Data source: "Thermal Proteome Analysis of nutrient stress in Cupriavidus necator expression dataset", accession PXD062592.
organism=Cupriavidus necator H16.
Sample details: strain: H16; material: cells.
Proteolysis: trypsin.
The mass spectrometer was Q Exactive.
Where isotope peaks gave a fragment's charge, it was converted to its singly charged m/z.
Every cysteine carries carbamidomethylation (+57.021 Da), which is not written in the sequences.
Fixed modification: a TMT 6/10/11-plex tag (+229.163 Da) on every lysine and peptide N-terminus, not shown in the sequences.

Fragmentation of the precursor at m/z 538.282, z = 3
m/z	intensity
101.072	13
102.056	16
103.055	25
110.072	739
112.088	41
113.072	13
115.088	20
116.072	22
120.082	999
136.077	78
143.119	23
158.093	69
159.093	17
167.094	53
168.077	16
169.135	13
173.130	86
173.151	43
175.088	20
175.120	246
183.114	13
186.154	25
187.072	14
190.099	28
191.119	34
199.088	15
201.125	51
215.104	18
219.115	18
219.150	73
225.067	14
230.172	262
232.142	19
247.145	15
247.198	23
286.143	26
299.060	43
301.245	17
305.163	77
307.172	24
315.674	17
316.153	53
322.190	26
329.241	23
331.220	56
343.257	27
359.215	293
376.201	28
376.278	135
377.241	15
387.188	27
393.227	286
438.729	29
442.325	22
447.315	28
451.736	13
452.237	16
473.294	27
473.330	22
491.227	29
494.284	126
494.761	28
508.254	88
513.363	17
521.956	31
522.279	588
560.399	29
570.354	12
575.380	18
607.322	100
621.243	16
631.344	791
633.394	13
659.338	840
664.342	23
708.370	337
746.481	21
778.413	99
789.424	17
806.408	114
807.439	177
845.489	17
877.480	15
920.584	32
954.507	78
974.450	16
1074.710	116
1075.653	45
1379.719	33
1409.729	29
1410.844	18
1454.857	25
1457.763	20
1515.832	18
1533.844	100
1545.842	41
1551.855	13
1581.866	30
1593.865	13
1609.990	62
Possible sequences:
1. EYHFVTVDAFR (confidence 0.99)
Mods: only the fixed ones | Theoretical neutral mass: 1611.8248 Da | Neutral mass: 1611.824 Da
Labelled peaks: {"175.12": "y1", "322.19": "y2", "393.23": "y3", "508.25": "y4", "607.32": "y5", "708.37": "y6", "807.44": "y7", "954.51": "y8", "359.22": "b1", "522.28": "b2", "659.34": "b3", "806.41": "b4", "158.09": "y1-NH3", "305.16": "y2-NH3", "376.20": "y3-NH3", "491.23": "y4-NH3", "789.42": "y7-H2O", "494.76": "b6-H2O(2+)", "331.22": "a1", "494.28": "a2", "631.34": "a3", "778.41": "a4", "173.13": "internal-VT-CO", "183.11": "internal-VT-H2O", "187.07": "internal-DA", "191.12": "internal-AF-CO", "201.13": "internal-VT", "215.10": "internal-VD", "219.12": "internal-AF", "219.15": "internal-FV-CO", "247.15": "internal-FV", "286.14": "internal-VDA", "316.15": "internal-TVD", "387.19": "internal-TVDA", "102.06": "E immonium", "110.07": "H immonium", "112.09": "R-NH3 immonium", "120.08": "F immonium", "136.08": "Y immonium", "230.17": "tag ion"}